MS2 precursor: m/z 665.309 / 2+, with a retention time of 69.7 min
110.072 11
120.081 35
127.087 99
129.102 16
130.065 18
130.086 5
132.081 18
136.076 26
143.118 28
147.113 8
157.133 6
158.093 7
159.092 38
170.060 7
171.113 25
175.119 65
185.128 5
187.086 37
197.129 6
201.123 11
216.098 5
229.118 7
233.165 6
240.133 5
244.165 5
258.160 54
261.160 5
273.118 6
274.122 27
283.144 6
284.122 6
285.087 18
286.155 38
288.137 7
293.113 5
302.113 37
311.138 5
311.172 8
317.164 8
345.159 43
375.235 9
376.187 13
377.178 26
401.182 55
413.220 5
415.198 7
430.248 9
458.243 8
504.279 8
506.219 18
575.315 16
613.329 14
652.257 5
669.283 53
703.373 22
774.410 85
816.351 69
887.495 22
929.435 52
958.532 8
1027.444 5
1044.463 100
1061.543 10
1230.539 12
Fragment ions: 120.08 = F immonium, 136.08 = Y immonium, 158.09 = y1-NH3, 159.09 = W immonium, 175.12 = y1, 201.12 = internal DL-CO, 229.12 = internal DL, 233.17 = internal LF-CO, 258.16 = a2, 261.16 = internal LF, 273.12 = y2-NH3, 283.14 = internal FY-CO, 286.16 = b2, 293.11 = internal YE, 302.11 = internal WD, 311.14 = internal FY, 376.19 = internal DLF, 377.18 = y3, 401.18 = b3, 415.20 = internal WDL, 506.22 = y4, 652.26 = y5-NH3, 669.28 = y5, 816.35 = y6, 929.44 = y7, 1027.44 = y8-NH3, 1044.46 = y8, 1230.54 = y9
Interpretation: VWDLFYESDR
Conf.: 0.99
Alternative assignments: none
Mods: none | Share of listed intensity explained: 55% | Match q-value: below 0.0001 | Protein: Eukaryotic translation initiation factor 3 subunit C (eIF3c, A1ZAX1) | Location: 731-740 | Taxon: Drosophila melanogaster | Neutral mass: 1328.603 Da | Order not fixed by the main ion series: S8-D9

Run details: The origin of the sample is Drosophila melanogaster. Proteins were proteolysed with trypsin. Mass spectrometer Q Exactive, fragmentation HCD.